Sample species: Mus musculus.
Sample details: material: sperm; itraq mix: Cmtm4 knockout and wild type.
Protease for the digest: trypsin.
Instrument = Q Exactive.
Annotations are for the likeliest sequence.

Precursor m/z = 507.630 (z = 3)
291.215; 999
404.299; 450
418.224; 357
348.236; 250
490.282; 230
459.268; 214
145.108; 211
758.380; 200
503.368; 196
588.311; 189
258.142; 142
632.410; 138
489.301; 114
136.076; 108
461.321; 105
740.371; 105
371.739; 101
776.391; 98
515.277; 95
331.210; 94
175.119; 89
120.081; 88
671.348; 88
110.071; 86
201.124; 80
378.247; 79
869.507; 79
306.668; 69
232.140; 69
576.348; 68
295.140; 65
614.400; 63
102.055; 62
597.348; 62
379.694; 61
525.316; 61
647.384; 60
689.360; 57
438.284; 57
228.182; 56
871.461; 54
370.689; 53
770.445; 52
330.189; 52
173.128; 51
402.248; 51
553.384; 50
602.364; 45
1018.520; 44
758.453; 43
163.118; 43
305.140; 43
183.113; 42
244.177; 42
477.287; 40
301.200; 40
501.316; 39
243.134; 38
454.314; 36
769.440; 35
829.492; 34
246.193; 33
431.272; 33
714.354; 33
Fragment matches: y1 +K[iTRAQ4plex] (291.215), y2 +L (404.299), y3 +V (503.368), y4 +E (632.410), b1 +[iTRAQ4plex]-S (232.140), b2 +V (331.210), b3 +Q (459.268), b4 +E (588.311), b5 +T (689.360), b6 +S (776.391), b8 +LE (1018.520), y4-H2O (614.400), b5-H2O (671.348), b6-H2O (758.380), b7-H2O (871.461), a3 (431.272), SL-CO internal (173.128), SL-H2O internal (183.113), SL internal (201.124), LE internal (243.134), Imm-E (102.055), intact tag (145.108)
Ranking:
1) [iTRAQ4plex]-SVQETSLEVLK[iTRAQ4plex], 0.99
Intensity explained: 51%
Bond coverage: 10 of 10
Organism: Mus musculus